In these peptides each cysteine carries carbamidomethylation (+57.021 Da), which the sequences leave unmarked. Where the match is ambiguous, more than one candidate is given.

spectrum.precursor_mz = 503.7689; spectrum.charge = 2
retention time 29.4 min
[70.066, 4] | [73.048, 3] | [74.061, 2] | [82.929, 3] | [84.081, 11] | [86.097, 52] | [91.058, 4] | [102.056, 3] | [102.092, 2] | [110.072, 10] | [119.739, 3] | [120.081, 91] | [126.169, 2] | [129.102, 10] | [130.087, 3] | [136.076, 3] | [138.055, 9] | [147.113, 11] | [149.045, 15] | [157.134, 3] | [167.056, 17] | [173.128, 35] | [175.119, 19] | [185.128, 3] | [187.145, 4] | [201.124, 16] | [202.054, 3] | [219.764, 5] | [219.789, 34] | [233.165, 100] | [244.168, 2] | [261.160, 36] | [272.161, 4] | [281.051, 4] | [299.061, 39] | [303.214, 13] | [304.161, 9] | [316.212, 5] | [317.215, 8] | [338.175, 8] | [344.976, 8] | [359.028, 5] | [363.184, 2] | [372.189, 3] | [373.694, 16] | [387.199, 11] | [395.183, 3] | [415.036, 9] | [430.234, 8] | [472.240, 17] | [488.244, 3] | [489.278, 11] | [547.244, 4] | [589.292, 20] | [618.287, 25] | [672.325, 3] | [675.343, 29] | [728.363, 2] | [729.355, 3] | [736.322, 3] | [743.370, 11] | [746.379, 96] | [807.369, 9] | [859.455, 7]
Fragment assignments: 147.113 y1, 303.214 y2, 489.278 y4, 675.343 y6, 338.175 y6^2, 746.379 y7, 373.694 y7^2, 859.455 y8, 430.234 y8^2, 261.160 b2, 589.292 b6, 129.102 y1-H2O, 130.087 y1-NH3, 728.363 y7-H2O, 729.355 y7-NH3, 233.165 a2, 157.134 internal-LA-CO, 185.128 internal-LA, 84.081 K-NH3 immonium, 86.097 L/I immonium, 102.056 E immonium, 120.081 F immonium
Possible identities:
1) FLAGEADRK (99%)
PTMs: none | Calculated mass: 1005.5243 Da | Error: -1.1 ppm | Cleavages seen: 7 of 8 | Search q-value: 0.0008 | Protein: IP16008p (CG4898-RF, Q058U3) | Taxon: Drosophila melanogaster | Order taken from the database: G4-E5

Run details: Derived from Drosophila melanogaster. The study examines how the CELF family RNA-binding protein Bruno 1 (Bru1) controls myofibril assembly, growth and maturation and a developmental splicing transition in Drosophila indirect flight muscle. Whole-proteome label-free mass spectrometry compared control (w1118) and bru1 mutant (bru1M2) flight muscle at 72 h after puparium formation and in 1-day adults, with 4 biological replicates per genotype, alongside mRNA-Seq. Experimental condition: material: flight muscle. Protease for the digest: trypsin. The measurements used Q Exactive HF as the mass spectrometer and HCD for fragmentation.